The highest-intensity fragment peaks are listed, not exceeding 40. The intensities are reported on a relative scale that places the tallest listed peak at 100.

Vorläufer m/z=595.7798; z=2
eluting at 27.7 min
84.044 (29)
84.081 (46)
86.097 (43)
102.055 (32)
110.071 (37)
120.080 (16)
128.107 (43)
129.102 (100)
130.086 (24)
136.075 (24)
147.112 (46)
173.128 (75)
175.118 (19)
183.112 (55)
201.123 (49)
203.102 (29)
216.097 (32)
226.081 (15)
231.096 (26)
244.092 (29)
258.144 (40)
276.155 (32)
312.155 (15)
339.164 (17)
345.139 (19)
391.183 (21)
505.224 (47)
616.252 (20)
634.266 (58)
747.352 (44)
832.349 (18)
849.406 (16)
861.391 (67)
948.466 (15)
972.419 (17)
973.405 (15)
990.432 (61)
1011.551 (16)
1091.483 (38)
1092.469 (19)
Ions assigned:
Imm-E-H2O	84.044
Imm-K-NH3	84.081
Imm-L/I	86.097
Imm-E	102.055
y1-H2O	129.102
y1-NH3	130.086
y1	147.112
a2	173.128
b2-H2O	183.112
b2	201.123
TE-CO internal	203.102
EN-CO internal	216.097
EN-H2O internal	226.081
TE internal	231.096
EN internal	244.092
y2-H2O	258.144
y2	276.155
b3-H2O	312.155
TEN internal	345.139
y3	391.183
y4	505.224
y5-H2O	616.252
y5	634.266
y6	747.352
y7	861.391
y8-H2O	972.419
y8-NH3	973.405
y8	990.432
y9	1091.483
Assignment: VTENLENDEK
Confidence in the match: 0.99
Mods: none | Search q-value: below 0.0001 | Protein's organism: Mytilus edulis | Neutral mass: 1189.545 Da

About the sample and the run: Organism: Mytilus edulis. The digest was prepared with trypsin. Spectra were acquired on Q Exactive.